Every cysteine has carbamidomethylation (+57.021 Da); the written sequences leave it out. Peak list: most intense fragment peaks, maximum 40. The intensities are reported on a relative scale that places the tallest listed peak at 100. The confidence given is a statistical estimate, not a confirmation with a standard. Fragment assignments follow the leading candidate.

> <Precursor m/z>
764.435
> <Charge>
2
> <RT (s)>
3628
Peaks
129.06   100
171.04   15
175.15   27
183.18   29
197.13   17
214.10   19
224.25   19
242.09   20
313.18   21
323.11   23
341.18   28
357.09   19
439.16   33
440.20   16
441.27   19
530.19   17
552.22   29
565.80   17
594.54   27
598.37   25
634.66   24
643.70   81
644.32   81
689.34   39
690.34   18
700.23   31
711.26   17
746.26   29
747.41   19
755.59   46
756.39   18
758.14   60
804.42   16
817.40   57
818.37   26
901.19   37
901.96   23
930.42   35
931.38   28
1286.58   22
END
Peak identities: 175.15 -> y1 +R, 439.16 -> y3 +TY, 552.22 -> y4 +I, 689.34 -> y5 +H, 817.40 -> y6 +Q, 930.42 -> y7 +I, 530.19 -> y8++ +E, 565.80 -> y9++ +A, 594.54 -> y10++ +G, 1286.58 -> y11 +V, 644.32 -> y11++, 700.23 -> y12++ +I, 242.09 -> b2 +KI, 341.18 -> b3 +V, 598.37 -> b6 +GAE, 711.26 -> b7 +I, 224.25 -> b2-H2O, 323.11 -> b3-H2O, 214.10 -> a2, 313.18 -> a3, 441.27 -> a5, 755.59 -> p-H2O++, 690.34 -> y5 isotope, 818.37 -> y6 isotope
Ranked matches:
1. KIVGAEIQHITYR, probability 0.99
PTMs: none | Formula: C69H114N20O19 | Explained intensity: 57% | Backbone bonds with an ion: 11 of 12 | Species: Mus musculus | Precursor neutral mass: 1526.855 Da

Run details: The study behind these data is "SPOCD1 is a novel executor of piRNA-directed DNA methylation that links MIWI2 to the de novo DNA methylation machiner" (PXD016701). The sample originates from Mus musculus. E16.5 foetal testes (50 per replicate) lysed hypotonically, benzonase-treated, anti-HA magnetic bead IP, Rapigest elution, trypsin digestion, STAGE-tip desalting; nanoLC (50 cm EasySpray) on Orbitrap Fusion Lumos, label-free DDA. Experimental condition: material: foetal testis; time: embryonic day 16.5; genotype: Spocd1 HA-tagged (Spocd1HA/+); treatment: benzonase; extract: anti-HA immunoprecipitation. Digestion was done with trypsin. Spectra were recorded on Orbitrap Fusion Lumos using HCD fragmentation. Fragment tolerance: 0.5 m/z.